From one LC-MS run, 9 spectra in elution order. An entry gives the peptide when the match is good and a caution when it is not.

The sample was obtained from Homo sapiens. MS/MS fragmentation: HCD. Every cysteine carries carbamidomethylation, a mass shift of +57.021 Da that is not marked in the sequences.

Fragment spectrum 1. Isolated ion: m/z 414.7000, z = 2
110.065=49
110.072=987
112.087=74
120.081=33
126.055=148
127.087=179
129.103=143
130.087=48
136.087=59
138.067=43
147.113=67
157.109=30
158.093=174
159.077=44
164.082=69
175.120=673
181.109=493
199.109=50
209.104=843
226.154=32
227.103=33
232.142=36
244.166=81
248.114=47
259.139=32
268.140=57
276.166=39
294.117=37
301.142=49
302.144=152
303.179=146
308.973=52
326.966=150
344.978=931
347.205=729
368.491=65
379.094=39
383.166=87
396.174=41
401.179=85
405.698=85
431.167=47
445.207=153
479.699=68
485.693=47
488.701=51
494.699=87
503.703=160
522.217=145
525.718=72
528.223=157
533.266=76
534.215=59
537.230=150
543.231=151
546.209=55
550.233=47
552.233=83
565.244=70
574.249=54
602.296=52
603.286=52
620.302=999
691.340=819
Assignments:
| m/z | ion |
|---|---|
| 175.120 | y1+ |
| 276.166 | y2+ |
| 347.205 | y3+ |
| 533.266 | y5+ |
| 620.302 | y6+ |
| 691.340 | y7+ |
| 209.104 | b2+ |
| 157.109 | y1-H2O+ |
| 158.093 | y1-NH3+ |
| 259.139 | y2-NH3+ |
| 445.207 | y4-NH3+ |
| 602.296 | y6-H2O+ |
| 302.144 | y6-NH3++ |
| 181.109 | a2+ |
| 268.140 | a3+ |
| 405.698 | p-H2O++ |
| 159.077 | internal AS |
| 110.072 | H immonium |
| 112.087 | R-NH3 immonium |
Top hit: HASADATR (probable, 90%)

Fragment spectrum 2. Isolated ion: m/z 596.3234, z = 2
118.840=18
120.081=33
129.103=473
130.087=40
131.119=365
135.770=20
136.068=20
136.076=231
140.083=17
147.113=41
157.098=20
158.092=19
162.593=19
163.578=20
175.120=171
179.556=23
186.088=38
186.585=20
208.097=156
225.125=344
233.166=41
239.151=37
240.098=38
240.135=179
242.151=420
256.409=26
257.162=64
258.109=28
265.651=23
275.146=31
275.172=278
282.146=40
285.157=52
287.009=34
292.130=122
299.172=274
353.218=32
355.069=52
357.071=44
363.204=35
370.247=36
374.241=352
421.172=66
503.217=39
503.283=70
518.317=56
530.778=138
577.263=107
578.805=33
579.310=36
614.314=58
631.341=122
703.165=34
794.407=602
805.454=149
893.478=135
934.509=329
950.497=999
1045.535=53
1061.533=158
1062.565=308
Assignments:
| m/z | ion |
|---|---|
| 147.113 | y1+ |
| 275.172 | y3+ |
| 374.241 | y4+ |
| 503.283 | y5+ |
| 631.341 | y6+ |
| 794.407 | y7+ |
| 893.478 | y8+ |
| 950.497 | y9+ |
| 242.151 | b2+ |
| 299.172 | b3+ |
| 1045.535 | b10+ |
| 129.103 | y1-H2O+ |
| 130.087 | y1-NH3+ |
| 257.162 | y3-H2O+ |
| 614.314 | y6-NH3+ |
| 1061.533 | y10-NH3+ |
| 530.778 | y10-H2O++ |
| 225.125 | b2-NH3+ |
| 282.146 | b3-NH3+ |
| 157.098 | internal GV |
| 158.092 | internal QG-CO |
| 186.088 | internal QG |
| 240.098 | internal QE-H2O |
| 258.109 | internal QE |
| 285.157 | internal QGV |
| 292.130 | internal YQ |
| 421.172 | internal YQE |
| 136.076 | Y immonium |
Top hit: LQGVYQEVGAK (secure, 99%)

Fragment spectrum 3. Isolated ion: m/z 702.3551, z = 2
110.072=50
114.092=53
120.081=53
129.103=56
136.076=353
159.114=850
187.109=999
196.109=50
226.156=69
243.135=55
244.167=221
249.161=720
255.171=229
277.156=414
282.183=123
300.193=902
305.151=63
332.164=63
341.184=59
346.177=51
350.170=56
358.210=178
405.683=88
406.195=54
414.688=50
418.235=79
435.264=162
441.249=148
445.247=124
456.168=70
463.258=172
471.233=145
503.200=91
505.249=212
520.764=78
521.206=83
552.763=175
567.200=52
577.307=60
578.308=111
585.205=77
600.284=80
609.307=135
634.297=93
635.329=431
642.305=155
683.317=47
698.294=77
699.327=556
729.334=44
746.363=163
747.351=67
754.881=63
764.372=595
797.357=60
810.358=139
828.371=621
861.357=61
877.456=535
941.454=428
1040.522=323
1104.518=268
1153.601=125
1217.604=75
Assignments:
| m/z | ion |
|---|---|
| 244.167 | y2+ |
| 358.210 | y3+ |
| 505.249 | y4+ |
| 642.305 | y5+ |
| 699.327 | y6+ |
| 350.170 | y6++ |
| 828.371 | y7+ |
| 414.688 | y7++ |
| 941.454 | y8+ |
| 471.233 | y8++ |
| 1104.518 | y9+ |
| 552.763 | y9++ |
| 1217.604 | y10+ |
| 609.307 | y10++ |
| 187.109 | b2+ |
| 300.193 | b3+ |
| 463.258 | b4+ |
| 129.103 | y1-H2O+ |
| 226.156 | y2-H2O+ |
| 341.184 | y3-NH3+ |
| 441.249 | y4-CH4SO+ |
| 578.308 | y5-CH4SO+ |
| 635.329 | y6-CH4SO+ |
| 764.372 | y7-CH4SO+ |
| 810.358 | y7-H2O+ |
| 405.683 | y7-H2O++ |
| 877.456 | y8-CH4SO+ |
| 1040.522 | y9-CH4SO+ |
| 520.764 | y9-CH4SO++ |
| 1153.601 | y10-CH4SO+ |
| 577.307 | y10-CH4SO++ |
| 282.183 | b3-H2O+ |
| 445.247 | b4-H2O+ |
| 159.114 | a2+ |
| 435.264 | a4+ |
| 243.135 | internal IE |
| 249.161 | internal LY-CO |
| 277.156 | internal LY |
| 456.168 | internal GHM(ox)N |
| 110.072 | H immonium |
| 136.076 | Y immonium |
Top hit: SVLYIEGHM(ox)NPK (secure, 99%)

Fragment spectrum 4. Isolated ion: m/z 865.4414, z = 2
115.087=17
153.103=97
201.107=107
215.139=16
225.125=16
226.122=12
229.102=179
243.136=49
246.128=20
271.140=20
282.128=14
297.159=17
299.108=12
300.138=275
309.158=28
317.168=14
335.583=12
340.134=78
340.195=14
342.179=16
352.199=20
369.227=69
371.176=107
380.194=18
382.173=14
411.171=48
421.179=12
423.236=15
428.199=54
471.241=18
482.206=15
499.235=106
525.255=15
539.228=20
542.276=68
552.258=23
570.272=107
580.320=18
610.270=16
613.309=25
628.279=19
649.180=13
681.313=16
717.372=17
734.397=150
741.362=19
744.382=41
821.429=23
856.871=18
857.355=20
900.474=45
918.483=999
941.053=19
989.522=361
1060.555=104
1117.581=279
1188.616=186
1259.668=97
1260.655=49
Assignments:
| m/z | ion |
|---|---|
| 580.320 | y6+ |
| 734.397 | y8+ |
| 821.429 | y9+ |
| 918.483 | y10+ |
| 989.522 | y11+ |
| 1060.555 | y12+ |
| 1117.581 | y13+ |
| 1188.616 | y14+ |
| 1259.668 | y15+ |
| 744.382 | y17++ |
| 243.136 | b2+ |
| 613.309 | b6+ |
| 741.362 | b8+ |
| 717.372 | y8-NH3+ |
| 900.474 | y10-H2O+ |
| 225.125 | b2-H2O+ |
| 215.139 | a2+ |
| 201.107 | internal PM-CO |
| 229.102 | internal PM |
| 271.140 | internal AAGA |
| 297.159 | internal GAAP |
| 300.138 | internal PMA |
| 309.158 | internal PGPG |
| 371.176 | internal PMAA |
| 428.199 | internal PMAAG |
| 499.235 | internal PMAAGA |
Top hit: LEPMAAGAAPSPGPGPGPR (secure, 98%)

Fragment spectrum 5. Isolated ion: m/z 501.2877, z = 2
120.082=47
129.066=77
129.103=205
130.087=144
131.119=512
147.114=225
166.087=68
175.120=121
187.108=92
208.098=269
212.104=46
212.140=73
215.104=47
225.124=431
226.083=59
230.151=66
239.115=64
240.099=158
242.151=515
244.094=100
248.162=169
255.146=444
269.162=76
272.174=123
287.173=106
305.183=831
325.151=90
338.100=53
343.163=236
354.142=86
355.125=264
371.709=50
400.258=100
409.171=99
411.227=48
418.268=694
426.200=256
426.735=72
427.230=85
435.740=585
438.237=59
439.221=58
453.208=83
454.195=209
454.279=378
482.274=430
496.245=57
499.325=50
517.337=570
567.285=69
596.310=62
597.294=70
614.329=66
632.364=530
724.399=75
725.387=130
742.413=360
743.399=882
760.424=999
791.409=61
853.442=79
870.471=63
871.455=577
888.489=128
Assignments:
| m/z | ion |
|---|---|
| 147.114 | y1+ |
| 248.162 | y2+ |
| 305.183 | y3+ |
| 418.268 | y4+ |
| 517.337 | y5+ |
| 632.364 | y6+ |
| 760.424 | y7+ |
| 888.489 | y8+ |
| 242.151 | b2+ |
| 129.103 | y1-H2O+ |
| 130.087 | y1-NH3+ |
| 230.151 | y2-H2O+ |
| 287.173 | y3-H2O+ |
| 400.258 | y4-H2O+ |
| 499.325 | y5-H2O+ |
| 742.413 | y7-H2O+ |
| 743.399 | y7-NH3+ |
| 371.709 | y7-H2O++ |
| 870.471 | y8-H2O+ |
| 871.455 | y8-NH3+ |
| 435.740 | y8-H2O++ |
| 225.124 | b2-NH3+ |
| 567.285 | b5-NH3+ |
| 187.108 | internal DV-CO |
| 215.104 | internal DV |
| 244.094 | internal QD |
| 343.163 | internal QDV |
Top hit: IQQDVLGTK (secure, 99%)

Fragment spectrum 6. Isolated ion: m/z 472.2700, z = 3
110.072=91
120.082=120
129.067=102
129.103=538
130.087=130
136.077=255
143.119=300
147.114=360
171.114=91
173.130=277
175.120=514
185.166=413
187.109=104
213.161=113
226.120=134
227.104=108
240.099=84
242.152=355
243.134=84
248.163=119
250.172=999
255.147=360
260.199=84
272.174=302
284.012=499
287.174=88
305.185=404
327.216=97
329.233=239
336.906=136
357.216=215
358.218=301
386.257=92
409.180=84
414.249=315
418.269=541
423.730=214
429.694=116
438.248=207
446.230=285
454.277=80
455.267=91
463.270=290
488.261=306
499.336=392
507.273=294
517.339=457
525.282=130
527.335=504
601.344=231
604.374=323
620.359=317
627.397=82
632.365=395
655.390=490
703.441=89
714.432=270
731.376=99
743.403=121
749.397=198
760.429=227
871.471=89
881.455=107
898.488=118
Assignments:
| m/z | ion |
|---|---|
| 147.114 | y1+ |
| 248.163 | y2+ |
| 305.185 | y3+ |
| 418.269 | y4+ |
| 517.339 | y5+ |
| 632.365 | y6+ |
| 760.429 | y7+ |
| 327.216 | b2+ |
| 414.249 | b3+ |
| 527.335 | b4+ |
| 655.390 | b5+ |
| 898.488 | b7+ |
| 129.103 | y1-H2O+ |
| 130.087 | y1-NH3+ |
| 287.174 | y3-H2O+ |
| 743.403 | y7-NH3+ |
| 881.455 | b7-NH3+ |
| 386.257 | a3+ |
| 499.336 | a4+ |
| 627.397 | a5+ |
Top hit: (ac)-RKSIQQDVLGTK (probable, 90%)

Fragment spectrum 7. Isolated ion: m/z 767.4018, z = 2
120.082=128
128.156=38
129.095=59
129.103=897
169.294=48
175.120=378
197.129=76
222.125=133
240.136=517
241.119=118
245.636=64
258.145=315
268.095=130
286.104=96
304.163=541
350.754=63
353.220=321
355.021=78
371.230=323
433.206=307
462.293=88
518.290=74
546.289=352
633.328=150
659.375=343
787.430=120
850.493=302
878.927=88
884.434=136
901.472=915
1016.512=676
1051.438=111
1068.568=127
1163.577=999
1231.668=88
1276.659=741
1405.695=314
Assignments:
| m/z | ion |
|---|---|
| 175.120 | y1+ |
| 304.163 | y2+ |
| 433.206 | y3+ |
| 546.289 | y4+ |
| 659.375 | y5+ |
| 787.430 | y6+ |
| 901.472 | y7+ |
| 1016.512 | y8+ |
| 1163.577 | y9+ |
| 1276.659 | y10+ |
| 1405.695 | y11+ |
| 258.145 | b2+ |
| 371.230 | b3+ |
| 633.328 | b5+ |
| 240.136 | b2-H2O+ |
| 241.119 | b2-NH3+ |
| 353.220 | b3-H2O+ |
| 120.082 | F immonium |
Top hit: KEIFDNQLLEER (secure, 99%)

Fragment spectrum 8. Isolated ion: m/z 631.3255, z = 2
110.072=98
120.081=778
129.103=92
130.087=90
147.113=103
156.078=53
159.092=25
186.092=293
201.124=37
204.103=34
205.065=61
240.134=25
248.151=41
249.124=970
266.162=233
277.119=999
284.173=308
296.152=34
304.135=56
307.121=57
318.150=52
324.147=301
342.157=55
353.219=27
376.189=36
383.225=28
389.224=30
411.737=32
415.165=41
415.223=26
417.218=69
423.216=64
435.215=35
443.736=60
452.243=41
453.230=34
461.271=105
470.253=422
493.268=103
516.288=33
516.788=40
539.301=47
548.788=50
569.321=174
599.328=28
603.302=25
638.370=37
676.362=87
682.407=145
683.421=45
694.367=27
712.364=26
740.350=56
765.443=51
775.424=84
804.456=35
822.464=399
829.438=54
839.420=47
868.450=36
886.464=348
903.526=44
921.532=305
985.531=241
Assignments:
| m/z | ion |
|---|---|
| 147.113 | y1+ |
| 284.173 | y2+ |
| 470.253 | y3+ |
| 569.321 | y4+ |
| 682.407 | y5+ |
| 829.438 | y6+ |
| 415.223 | y6++ |
| 886.464 | y7+ |
| 443.736 | y7++ |
| 985.531 | y8+ |
| 493.268 | y8++ |
| 277.119 | b2+ |
| 376.189 | b3+ |
| 129.103 | y1-H2O+ |
| 130.087 | y1-NH3+ |
| 266.162 | y2-H2O+ |
| 452.243 | y3-H2O+ |
| 453.230 | y3-NH3+ |
| 765.443 | y6-CH4SO+ |
| 383.225 | y6-CH4SO++ |
| 822.464 | y7-CH4SO+ |
| 411.737 | y7-CH4SO++ |
| 921.532 | y8-CH4SO+ |
| 461.271 | y8-CH4SO++ |
| 548.788 | y9-H2O++ |
| 249.124 | a2+ |
| 599.328 | p-CH4SO++ |
| 205.065 | internal GM(ox) |
| 296.152 | internal WH-CO |
| 304.135 | internal VGM(ox) |
| 318.150 | internal GM(ox)L |
| 324.147 | internal WH |
| 417.218 | internal VGM(ox)L |
| 423.216 | internal VWH |
| 110.072 | H immonium |
| 120.081 | F immonium |
| 159.092 | W immonium |
Top hit: FEVGM(ox)LVWHK (secure, 99%)

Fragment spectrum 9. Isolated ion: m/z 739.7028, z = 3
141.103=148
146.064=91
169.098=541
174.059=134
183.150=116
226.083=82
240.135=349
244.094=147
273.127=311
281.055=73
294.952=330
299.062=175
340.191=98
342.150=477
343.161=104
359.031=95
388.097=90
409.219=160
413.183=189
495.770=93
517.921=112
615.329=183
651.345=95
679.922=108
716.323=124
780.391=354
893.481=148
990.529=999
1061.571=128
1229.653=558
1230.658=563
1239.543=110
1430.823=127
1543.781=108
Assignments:
| m/z | ion |
|---|---|
| 409.219 | y3+ |
| 651.345 | y5+ |
| 780.391 | y6+ |
| 893.481 | y7+ |
| 990.529 | y8+ |
| 495.770 | y8++ |
| 1061.571 | y9+ |
| 1229.653 | y11+ |
| 615.329 | y11++ |
| 240.135 | internal PAA |
| 1230.658 | y11+ isotope |
Top hit: ASSLASQN(deam)EVPAAPLEELAYR (uncertain, 55%) or ASSLASQ(deam)NEVPAAPLEELAYR (outside chance, 25%) or ASSLASQNEVPAAPLEELAYR as its M+1 isotope (outside chance, 5%)